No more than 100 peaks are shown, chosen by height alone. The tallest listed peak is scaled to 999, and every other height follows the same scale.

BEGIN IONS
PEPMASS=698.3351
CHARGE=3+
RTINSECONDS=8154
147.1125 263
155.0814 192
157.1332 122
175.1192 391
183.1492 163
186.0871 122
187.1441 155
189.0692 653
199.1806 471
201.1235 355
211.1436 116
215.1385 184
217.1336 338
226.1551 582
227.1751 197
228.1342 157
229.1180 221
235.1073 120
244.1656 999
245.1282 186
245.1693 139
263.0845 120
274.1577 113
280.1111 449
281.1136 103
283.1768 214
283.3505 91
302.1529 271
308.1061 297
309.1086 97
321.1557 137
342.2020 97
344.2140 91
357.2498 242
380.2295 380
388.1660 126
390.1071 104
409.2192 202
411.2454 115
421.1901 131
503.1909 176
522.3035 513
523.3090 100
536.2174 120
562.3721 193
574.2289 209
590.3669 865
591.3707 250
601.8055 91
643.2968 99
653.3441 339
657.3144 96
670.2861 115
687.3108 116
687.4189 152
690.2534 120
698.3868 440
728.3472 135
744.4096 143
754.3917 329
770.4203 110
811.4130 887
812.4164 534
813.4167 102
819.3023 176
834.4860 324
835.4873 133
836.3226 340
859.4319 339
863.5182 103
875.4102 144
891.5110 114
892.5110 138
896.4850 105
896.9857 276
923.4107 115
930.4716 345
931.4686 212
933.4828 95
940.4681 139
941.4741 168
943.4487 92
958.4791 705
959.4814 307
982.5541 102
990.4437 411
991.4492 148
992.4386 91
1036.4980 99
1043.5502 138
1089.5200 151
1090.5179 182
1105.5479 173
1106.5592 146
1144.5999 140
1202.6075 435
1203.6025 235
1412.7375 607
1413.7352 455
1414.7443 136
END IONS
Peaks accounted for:
ion	m/z
y1 +K	147.1125
y2 +P	244.1656
y3 +L	357.2498
y6 +C[Carbamidomethyl]NL	744.4096
y7 +D	859.4319
y8 +A	930.4716
y9 +L	1043.5502
y10 +T	1144.5999
b2 +C[Carbamidomethyl]F	308.1061
b3 +L	421.1901
b4 +D	536.2174
b7 +GNE	836.3226
y2-H2O	226.1551
y17-NH3^2+	958.4791
b6-NH3	690.2534
b7-NH3	819.3023
a2	280.1111
C[Carbamidomethyl]NL internal	388.1660
DC[Carbamidomethyl]N internal	390.1071
DC[Carbamidomethyl]NL internal	503.1909
y2 iso1	245.1693
a2 iso1	281.1136
b2 iso1	309.1086
y8 iso1	931.4686
Peptide call: C[Carbamidomethyl]FLDGNELTLADC[Carbamidomethyl]NLLPK (prob. 0.90)
Calculated mass: 2091.9969 Da | Precursor error: -6.4 ppm | Intensity explained: 27% | Bond coverage: 12 of 17 | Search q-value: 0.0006 | Taxon: Dicentrarchus labrax
Likely interfering peptide: MGIPGPKPIPFFGTMLAYR (3+, m/z 698.38): y1 175.1192, b2 189.0692, b3 302.1529, y3 409.2192, y4 522.3035, y5 653.3441, y6 754.3917, y7 811.4130, b9 891.5110, y9 1105.5479, y10 1202.6075, y12 1412.7375

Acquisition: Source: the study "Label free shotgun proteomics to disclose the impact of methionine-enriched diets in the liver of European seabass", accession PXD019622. Sample organism: Dicentrarchus labrax. Conditions of this sample: material: liver; time: 85 days of feeding. Proteolysis: trypsin. Tandem mass spectra were obtained on Q Exactive.